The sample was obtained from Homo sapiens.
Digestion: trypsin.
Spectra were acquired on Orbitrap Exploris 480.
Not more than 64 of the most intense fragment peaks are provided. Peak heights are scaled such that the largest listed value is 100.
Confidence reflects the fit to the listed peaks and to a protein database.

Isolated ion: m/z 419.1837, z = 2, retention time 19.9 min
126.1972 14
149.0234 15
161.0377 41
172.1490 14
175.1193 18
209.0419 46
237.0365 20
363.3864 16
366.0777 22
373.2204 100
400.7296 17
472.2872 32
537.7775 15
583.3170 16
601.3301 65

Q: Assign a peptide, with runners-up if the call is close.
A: SC[+45.9877]EVPTR
ID confidence: secure

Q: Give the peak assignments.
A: {"y3": 373.2204, "y5": 601.3301, "a2": 209.0419, "y4": 472.2872, "b3": 366.0777, "b2": 237.0365, "y1": 175.1193, "y5-H2O": 583.3170}